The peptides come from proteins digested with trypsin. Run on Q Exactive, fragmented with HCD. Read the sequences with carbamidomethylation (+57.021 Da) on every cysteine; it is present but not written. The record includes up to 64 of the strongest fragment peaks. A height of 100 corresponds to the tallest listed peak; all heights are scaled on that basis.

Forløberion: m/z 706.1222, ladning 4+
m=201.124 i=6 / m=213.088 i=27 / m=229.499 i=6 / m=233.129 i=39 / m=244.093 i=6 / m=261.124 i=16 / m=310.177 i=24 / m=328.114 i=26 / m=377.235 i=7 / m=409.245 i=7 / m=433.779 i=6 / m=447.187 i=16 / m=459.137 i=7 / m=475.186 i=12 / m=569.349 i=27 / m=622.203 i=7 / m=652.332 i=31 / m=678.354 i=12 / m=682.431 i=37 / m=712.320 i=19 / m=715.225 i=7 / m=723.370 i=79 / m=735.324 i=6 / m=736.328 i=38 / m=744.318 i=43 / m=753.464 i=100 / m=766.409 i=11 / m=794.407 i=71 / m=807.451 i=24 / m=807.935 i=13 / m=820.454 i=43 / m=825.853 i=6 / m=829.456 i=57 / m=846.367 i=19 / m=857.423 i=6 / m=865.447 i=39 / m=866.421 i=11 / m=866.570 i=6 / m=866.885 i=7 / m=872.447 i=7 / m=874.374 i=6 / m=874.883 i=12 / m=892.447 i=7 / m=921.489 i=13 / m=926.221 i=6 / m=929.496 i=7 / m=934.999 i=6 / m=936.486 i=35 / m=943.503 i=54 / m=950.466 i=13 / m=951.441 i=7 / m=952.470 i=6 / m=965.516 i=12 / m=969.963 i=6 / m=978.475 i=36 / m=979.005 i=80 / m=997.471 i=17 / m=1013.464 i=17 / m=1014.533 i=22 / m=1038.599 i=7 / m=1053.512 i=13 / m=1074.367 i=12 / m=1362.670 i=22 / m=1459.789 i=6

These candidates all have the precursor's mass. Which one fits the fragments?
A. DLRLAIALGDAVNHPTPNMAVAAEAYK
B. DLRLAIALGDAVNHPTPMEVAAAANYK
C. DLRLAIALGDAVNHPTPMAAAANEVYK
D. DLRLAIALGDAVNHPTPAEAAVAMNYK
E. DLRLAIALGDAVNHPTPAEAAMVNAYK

C, i.e. DLRLAIALGDAVNHPTPMAAAANEVYK.

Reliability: confident
Peak labels: [(310.177, "y2"), (409.245, "y3"), (652.332, "y5"), (723.370, "y6"), (794.407, "y7"), (865.447, "y8"), (936.486, "y9"), (1362.670, "y13"), (892.447, "y17²⁺"), (978.475, "y19²⁺"), (569.349, "b5"), (682.431, "b6"), (753.464, "b7"), (377.235, "b7²⁺"), (433.779, "b8²⁺"), (1038.599, "b10"), (829.456, "b16²⁺"), (943.503, "b18²⁺"), (1014.533, "b20²⁺"), (969.963, "y19-NH3²⁺"), (820.454, "b16-H2O²⁺"), (934.999, "b18-NH3²⁺"), (201.124, "a2"), (244.093, "int NE")]